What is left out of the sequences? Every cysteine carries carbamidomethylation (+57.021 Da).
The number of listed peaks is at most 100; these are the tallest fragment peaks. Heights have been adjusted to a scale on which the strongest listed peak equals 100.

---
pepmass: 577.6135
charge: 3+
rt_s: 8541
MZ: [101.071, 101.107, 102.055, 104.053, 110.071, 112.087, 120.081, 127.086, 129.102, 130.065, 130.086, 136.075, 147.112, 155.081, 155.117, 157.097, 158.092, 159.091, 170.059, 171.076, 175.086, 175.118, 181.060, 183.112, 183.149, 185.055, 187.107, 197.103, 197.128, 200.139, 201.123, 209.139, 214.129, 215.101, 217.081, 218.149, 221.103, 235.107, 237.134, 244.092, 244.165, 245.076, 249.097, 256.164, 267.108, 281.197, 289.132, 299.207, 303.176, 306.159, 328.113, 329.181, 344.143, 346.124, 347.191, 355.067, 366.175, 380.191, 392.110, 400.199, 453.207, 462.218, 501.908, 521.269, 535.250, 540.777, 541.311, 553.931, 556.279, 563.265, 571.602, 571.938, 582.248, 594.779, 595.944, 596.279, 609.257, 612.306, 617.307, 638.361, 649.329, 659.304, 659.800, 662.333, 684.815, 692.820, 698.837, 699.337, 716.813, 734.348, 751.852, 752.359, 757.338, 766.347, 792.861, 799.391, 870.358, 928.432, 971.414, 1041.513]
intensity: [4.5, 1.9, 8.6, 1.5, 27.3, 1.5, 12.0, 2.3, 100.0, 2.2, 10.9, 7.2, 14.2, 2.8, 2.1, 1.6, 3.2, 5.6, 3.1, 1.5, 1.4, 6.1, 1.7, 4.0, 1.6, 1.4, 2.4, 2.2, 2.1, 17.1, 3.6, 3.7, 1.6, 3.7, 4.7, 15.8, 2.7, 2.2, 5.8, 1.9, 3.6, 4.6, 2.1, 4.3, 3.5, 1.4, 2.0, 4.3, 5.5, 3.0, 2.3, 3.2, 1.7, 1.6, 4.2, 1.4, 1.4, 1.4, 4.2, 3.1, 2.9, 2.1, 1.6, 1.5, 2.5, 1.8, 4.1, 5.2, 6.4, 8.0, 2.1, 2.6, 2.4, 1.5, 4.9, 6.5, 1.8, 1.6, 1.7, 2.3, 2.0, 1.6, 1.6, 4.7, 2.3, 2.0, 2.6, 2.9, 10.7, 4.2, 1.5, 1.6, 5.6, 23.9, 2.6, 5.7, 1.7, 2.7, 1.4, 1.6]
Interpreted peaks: 147.112 (y1), 218.149 (y2), 347.191 (y3), 462.218 (y4), 563.265 (y5), 662.333 (y6), 799.391 (y7), 400.199 (y7++), 928.432 (y8), 1041.513 (y9), 594.779 (y10++), 659.304 (y11++), 716.813 (y12++), 766.347 (y13++), 553.931 (y14+++), 200.139 (b2), 299.207 (b3), 535.250 (b9++), 692.820 (b12++), 757.338 (b13++), 792.861 (b14++), 129.102 (y1-H2O), 130.086 (y1-NH3), 201.123 (y2-NH3), 329.181 (y3-H2O), 684.815 (y12-CH4SO++), 734.348 (y13-CH4SO++), 183.112 (b2-NH3), 281.197 (b3-H2O), 556.279 (prec-CH4SO+++), 571.602 (prec-H2O+++), 571.938 (prec-NH3+++), 328.113 (int TDE-H2O), 344.143 (int VDE), 346.124 (int TDE), 366.175 (int EHV), 380.191 (int LEH), 392.110 (int DEM(ox)), 453.207 (int HVTD), 101.107 (imm K), 102.055 (imm E), 104.053 (imm M), 110.071 (imm H), 659.800 (y11++ iso1)
Leading candidate: AKVDEM(ox)LEHVTDEAK
Certainty: firm, 99%
Elemental formula: C72H119N19O28S | Precursor error: -0.3 ppm | Explained intensity: 67% | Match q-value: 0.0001 | Stretches of unproven order: none

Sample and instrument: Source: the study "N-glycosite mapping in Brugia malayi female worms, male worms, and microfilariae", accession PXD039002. The origin of the sample is Brugia malayi. Experimental condition: material: whole worms; time: adult male; treatment: PNGase F deglycosylation in 18O water; extract: total tryptic peptides (no enrichment). The peptides come from proteins digested with trypsin. Acquisition was done on Q Exactive.